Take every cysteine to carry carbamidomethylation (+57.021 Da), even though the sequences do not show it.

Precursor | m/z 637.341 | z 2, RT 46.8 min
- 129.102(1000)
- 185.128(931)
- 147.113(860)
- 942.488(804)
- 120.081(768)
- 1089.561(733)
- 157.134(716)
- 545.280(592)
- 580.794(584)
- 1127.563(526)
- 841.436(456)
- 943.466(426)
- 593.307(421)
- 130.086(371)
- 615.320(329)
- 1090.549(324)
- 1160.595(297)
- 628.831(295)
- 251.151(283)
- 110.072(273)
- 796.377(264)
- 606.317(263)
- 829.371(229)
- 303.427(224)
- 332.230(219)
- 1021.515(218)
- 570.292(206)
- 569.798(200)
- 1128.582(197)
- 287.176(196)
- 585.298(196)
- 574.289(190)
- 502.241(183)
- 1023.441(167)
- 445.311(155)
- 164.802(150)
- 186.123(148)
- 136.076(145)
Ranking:
1. IAFTGSTEIGKK with a sodium ion in place of a proton (+21.982 Da) (unlocalised) | 90%
Protein: Aldehyde dehydrogenase (BATR1942_08325, A0ABM5LXD2); Organism: Bacillus atrophaeus; Neutral mass: 1272.667 Da
Fragment annotation:
- 129.102(1000) <y1-H2O>
- 185.128(931) <b2>
- 147.113(860) <y1>
- 942.488(804) <y9>
- 120.081(768) <imm F>
- 1089.561(733) <y10>
- 157.134(716) <a2>
- 545.280(592) <y10++>
- 580.794(584) <y11++>
- 1127.563(526) <b11>
- 841.436(456) <y8>
- 943.466(426) <unassigned>
- 593.307(421) <unassigned>
- 130.086(371) <y1-NH3>
- 615.320(329) <unassigned>
- 1090.549(324) <unassigned>
- 1160.595(297) <y11>
- 628.831(295) <precursor-NH3++>
- 251.151(283) <unassigned>
- 110.072(273) <unassigned>
- 796.377(264) <unassigned>
- 606.317(263) <unassigned>
- 829.371(229) <b8>
- 303.427(224) <unassigned>
- 332.230(219) <y3>
- 1021.515(218) <unassigned>
- 570.292(206) <unassigned>
- 569.798(200) <unassigned>
- 1128.582(197) <unassigned>
- 287.176(196) <unassigned>
- 585.298(196) <unassigned>
- 574.289(190) <unassigned>
- 502.241(183) <unassigned>
- 1023.441(167) <unassigned>
- 445.311(155) <y4>
- 164.802(150) <unassigned>
- 186.123(148) <int. GK>
- 136.076(145) <unassigned>

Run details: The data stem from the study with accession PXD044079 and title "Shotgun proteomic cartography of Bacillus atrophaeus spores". The analysed material came from Bacillus atrophaeus ATCC 9372. Sample details: strain: ATCC 9372; material: spores; extract: SDS-PAGE single band, trypsin digest. Protein cleavage by trypsin. The instrument was Q Exactive HF.